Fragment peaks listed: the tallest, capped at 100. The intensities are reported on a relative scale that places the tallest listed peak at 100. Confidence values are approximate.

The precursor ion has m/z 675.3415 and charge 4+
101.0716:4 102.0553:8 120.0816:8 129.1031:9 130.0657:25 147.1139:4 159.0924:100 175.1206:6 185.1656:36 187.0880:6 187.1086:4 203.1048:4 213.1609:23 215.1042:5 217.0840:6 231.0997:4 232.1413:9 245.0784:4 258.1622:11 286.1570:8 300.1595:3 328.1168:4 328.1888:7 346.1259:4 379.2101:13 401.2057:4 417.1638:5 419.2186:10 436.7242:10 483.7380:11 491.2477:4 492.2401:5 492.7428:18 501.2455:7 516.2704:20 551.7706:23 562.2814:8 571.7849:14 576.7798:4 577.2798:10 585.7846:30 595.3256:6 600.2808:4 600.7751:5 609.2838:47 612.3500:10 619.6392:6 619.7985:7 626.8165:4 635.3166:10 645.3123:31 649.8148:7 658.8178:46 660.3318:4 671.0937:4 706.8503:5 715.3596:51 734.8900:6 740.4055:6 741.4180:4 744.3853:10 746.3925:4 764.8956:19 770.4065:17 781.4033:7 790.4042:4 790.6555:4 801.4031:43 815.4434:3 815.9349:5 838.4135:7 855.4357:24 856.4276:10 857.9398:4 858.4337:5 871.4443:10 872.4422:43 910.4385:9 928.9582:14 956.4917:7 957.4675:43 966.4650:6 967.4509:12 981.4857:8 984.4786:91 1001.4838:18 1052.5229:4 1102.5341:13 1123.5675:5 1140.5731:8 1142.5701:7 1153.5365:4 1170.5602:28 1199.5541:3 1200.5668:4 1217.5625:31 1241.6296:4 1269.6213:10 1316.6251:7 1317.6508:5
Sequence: QLRVDQDEWVLVDTEAGVEHFGR
Confidence in the match: almost certain
Runners-up: nothing close
Mods: none; Monoisotopic mass: 2697.3147 Da; Error: +8.2 ppm; Cleavages seen: 18 of 22; Neutral mass: 2697.337 Da; Residues the ladder does not order: Q1-D5
Ion assignments:
a1: 101.0716
imm(E): 102.0553
imm(F): 120.0816
imm(W): 159.0924
y1: 175.1206
internal VL-28: 185.1656
internal VD-28: 187.1086
internal TE-28: 203.1048
internal VL: 213.1609
internal VD: 215.1042
internal DT: 217.0840
internal TE: 231.0997
y2: 232.1413
internal DE: 245.0784
internal WV-28: 258.1622
internal WV: 286.1570
internal DTE-18: 328.1168
internal LVD: 328.1888
internal DTE: 346.1259
y3: 379.2101
y7(2+): 401.2057
internal DTEA: 417.1638
b7-18(2+): 419.2186
y8(2+): 436.7242
b8-18(2+): 483.7380
y9-18(2+): 492.2401
b8(2+): 492.7428
y9(2+): 501.2455
y4: 516.2704
y10(2+): 551.7706
b9-18(2+): 576.7798
b9(2+): 585.7846
b5-17: 595.3256
y11-18(2+): 600.2808
y11-17(2+): 600.7751
y11(2+): 609.2838
b5: 612.3500
b10(2+): 635.3166
y5: 645.3123
y12-18(2+): 649.8148
y12(2+): 658.8178
y13-17(2+): 706.8503
y13(2+): 715.3596
b6: 740.4055
y6: 744.3853
y14(2+): 764.8956
y7: 801.4031
b7-17: 838.4135
b7: 855.4357
y15(2+): 857.9398
y15(2+) 13C: 858.4337
y8: 872.4422
b8-18: 966.4650
b8-17: 967.4509
b8: 984.4786
y9: 1001.4838
y10: 1102.5341
a9: 1142.5701
b9-17: 1153.5365
b9: 1170.5602
y11-18: 1199.5541
y11-18 13C: 1200.5668
y11: 1217.5625
a10: 1241.6296
b10: 1269.6213
y12: 1316.6251

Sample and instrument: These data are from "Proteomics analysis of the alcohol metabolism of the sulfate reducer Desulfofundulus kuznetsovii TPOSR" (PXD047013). In terms of species, the sample is from Desulfofundulus sp. TPOSR. Sample details: strain: TPOSR (DSM 110707); genome: GCF_011393055.1; material: cells; treatment: lactate (20 mM) as electron donor; time: mid-exponential phase. For digestion, trypsin was used. Instrument: Orbitrap Exploris 480 (fragmentation by HCD).